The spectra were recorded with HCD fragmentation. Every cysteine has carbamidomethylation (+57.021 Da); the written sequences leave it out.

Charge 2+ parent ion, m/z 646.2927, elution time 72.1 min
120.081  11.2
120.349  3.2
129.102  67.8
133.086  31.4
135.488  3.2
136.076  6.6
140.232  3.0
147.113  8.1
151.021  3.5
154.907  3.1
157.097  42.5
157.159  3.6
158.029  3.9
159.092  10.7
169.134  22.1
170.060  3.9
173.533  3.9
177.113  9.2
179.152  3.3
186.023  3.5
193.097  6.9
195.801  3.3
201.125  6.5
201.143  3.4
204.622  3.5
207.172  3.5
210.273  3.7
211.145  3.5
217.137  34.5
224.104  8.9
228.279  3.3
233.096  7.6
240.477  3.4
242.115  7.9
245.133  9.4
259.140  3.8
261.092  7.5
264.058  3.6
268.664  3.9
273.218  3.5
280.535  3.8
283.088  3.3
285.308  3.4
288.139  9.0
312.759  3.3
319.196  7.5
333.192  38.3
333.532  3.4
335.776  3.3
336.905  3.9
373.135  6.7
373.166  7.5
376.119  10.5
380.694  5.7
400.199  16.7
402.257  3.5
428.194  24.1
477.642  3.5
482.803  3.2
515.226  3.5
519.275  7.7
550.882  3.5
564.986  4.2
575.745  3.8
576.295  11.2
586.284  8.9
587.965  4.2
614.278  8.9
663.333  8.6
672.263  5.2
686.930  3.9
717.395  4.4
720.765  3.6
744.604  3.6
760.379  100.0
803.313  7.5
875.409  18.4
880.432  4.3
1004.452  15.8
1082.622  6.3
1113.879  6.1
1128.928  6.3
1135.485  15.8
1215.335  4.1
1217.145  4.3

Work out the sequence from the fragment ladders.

Charge 2+ and m/z 646.2927 put the neutral mass of the precursor at 1290.571 Da.

y ladder as read from the C-terminus, with water plus a proton (19.018) as the base:
y1 147.113: +128.095 = K
y2 333.192: +186.079 = W
y3 519.275: +186.083 = W
y4 576.295: +57.020 = G
y5 663.333: +87.038 = S
y6 760.379: +97.046 = P
y7 875.409: +115.030 = D
y8 1004.452: +129.043 = E
y9 1135.485: +131.033 = M
End of the y ladder to MH+: 156.09 = a gap that fits R, or G + V (order open)

b ladder as read from the N-terminus, with a proton (1.007) as the base:
b? 157.097: +156.090 = a gap that fits R, or G + V (order open)
b? 288.139: +131.042 = M

Result: <gap 156.090>MEDPSGWWK, incomplete where a mass is shown.

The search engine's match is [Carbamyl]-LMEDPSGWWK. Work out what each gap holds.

156.090: [Carbamyl]-L, 156.090 by calculation
Whole peptide: calculated 1290.570 Da, measured 1290.571.

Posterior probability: 0.99
Peak assignments:
129.10: a1
147.11: y1
157.10: b1
159.09: imm W
224.10: internal-PSG-18
233.10: internal-ME-28
242.12: internal-PSG
261.09: internal-ME
288.14: b2
333.19: y2
373.17: internal-WW
376.12: internal-MED
380.69: y6^2+
428.19: internal-PSGW
519.28: y3
576.30: y4
614.28: internal-PSGWW
663.33: y5
760.38: y6
875.41: y7
1004.45: y8
1135.49: y9